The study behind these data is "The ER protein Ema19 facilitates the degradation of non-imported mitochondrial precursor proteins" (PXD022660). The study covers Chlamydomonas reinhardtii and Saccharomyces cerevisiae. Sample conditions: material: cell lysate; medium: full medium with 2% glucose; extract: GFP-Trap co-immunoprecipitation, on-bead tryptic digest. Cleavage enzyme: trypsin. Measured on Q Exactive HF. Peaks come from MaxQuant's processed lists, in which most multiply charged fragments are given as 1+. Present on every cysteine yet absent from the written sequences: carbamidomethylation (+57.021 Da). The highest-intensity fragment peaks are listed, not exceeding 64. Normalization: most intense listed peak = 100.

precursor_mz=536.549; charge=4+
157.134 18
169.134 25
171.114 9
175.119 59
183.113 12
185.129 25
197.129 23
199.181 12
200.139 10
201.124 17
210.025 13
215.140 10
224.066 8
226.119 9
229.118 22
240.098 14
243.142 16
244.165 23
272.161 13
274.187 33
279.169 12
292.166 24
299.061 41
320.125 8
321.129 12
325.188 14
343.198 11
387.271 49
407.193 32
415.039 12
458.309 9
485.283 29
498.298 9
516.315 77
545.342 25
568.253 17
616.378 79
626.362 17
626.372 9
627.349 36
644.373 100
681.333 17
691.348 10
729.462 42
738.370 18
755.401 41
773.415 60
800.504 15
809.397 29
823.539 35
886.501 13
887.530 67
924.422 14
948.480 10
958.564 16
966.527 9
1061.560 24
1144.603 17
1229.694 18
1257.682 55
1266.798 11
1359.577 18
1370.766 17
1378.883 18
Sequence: YKDPQSTKIPVLEQELVR 99%
Mods: none | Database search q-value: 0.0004 | Taxon: Saccharomyces cerevisiae | Measured neutral mass: 2142.167 Da | Order not fixed by the main ion series: Y1-K2, P4-K8, P10-V11
Peak identities: {"y5": 644.373, "y4": 516.315, "y6": 773.415, "y1": 175.119, "b11": 1257.682, "y3": 387.271, "y6-H2O": 755.401, "y5-NH3": 627.349, "y2": 274.187, "b3": 407.193, "int(PV-CO)": 169.134, "b2": 292.166, "b9": 1061.560, "int(PV)": 197.129, "a11": 1229.694, "y5-H2O": 626.362, "b12": 1370.766, "y7": 886.501, "b8": 948.480, "int(PQ)": 226.119}